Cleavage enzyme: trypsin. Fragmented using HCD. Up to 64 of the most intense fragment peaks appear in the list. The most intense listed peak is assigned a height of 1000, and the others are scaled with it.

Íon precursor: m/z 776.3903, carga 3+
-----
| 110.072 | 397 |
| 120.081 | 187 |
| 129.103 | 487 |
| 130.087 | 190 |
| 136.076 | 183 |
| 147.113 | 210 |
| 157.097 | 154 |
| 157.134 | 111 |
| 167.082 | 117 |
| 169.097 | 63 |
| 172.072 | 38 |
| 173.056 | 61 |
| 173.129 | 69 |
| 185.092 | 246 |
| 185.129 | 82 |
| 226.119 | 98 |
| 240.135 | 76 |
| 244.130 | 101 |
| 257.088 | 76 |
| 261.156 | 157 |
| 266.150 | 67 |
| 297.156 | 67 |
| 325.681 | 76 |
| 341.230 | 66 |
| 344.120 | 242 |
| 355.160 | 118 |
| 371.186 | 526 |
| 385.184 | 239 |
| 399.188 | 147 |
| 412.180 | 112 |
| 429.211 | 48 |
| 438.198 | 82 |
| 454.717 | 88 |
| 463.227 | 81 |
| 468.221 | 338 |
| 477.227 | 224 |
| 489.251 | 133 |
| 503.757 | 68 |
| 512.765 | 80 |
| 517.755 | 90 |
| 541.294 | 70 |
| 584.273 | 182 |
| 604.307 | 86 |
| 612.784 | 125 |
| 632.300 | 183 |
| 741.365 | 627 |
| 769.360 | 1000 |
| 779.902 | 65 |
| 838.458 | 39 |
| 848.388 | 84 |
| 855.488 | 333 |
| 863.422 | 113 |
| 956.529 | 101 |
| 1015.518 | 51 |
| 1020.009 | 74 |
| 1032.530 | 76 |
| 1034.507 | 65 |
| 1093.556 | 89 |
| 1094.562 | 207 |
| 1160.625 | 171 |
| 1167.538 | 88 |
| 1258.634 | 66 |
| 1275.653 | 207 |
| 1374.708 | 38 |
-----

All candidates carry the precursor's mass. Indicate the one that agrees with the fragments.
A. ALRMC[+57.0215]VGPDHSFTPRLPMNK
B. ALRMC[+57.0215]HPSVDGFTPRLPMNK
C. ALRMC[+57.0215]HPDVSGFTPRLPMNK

(B)
The number of matched b and y ions is 10 for A, 19 for B and 16 for C.

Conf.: 0.99
Peak annotations: 769.360 = b6 | 741.365 = a6 | 129.103 = y1-18 | 110.072 = imm. H | 468.221 = b8-18^2 | 855.488 = y7 | 185.092 = internal PS | 385.184 = b6^2 | 477.227 = b8^2 | 147.113 = y1 | 1275.653 = y11 | 130.087 = y1-17 | 120.081 = imm. F | 632.300 = b5 | 584.273 = b10^2 | 1160.625 = y10 | 261.156 = y2 | 157.097 = internal PS-28 | 399.188 = internal PSVD | 489.251 = y4 | 612.784 = b11^2 | 167.082 = internal PS-18 | 863.422 = b15^2 | 157.134 = a2 | 956.529 = y8 | 244.130 = y2-17 | 517.755 = b9-18^2 | 1167.538 = b10 | 604.307 = a5 | 185.129 = b2 | 341.230 = b3 | 1258.634 = y11-17 | 779.902 = y14^2 | 1034.507 = b9-18 | 173.056 = internal DG | 838.458 = y7-17 | 1374.708 = y12